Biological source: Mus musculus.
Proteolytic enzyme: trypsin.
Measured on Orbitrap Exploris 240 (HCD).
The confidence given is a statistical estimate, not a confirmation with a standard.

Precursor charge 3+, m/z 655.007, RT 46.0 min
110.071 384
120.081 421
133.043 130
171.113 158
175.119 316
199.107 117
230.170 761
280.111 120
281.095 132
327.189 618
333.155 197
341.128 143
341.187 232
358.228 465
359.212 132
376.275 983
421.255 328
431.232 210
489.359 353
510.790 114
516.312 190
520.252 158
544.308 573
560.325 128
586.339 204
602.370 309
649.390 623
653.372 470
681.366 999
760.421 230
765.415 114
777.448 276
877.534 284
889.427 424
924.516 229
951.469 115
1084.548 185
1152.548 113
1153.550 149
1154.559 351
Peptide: [TMT6plex]-QWHPTC[Carbamidomethyl]FQC[Carbamidomethyl]IK[TMT6plex]
Probability correct: 0.99
Molecular formula: C83[13C]8H137N21[15N]2O21S2 | From protein: LIM and cysteine-rich domains protein 1 (Lmcd1, Q8VEE1) | Position in protein: 267-277 | Taxon: Mus musculus | Residues whose order the peaks leave open: P4-T5
Marked peaks: [(681.366, "b3"), (376.275, "y1"), (230.170, "cleaved tag"), (649.390, "y3"), (544.308, "b2"), (653.372, "a3"), (358.228, "b1"), (120.081, "F immonium"), (110.071, "H immonium"), (489.359, "y2"), (777.448, "y4"), (341.187, "b3^2"), (924.516, "y5"), (431.232, "b5-H2O^2"), (516.312, "a2"), (1084.548, "y6"), (171.113, "int. PT-CO"), (520.252, "b6^2"), (133.043, "C(cam) immonium"), (199.107, "int. PT")]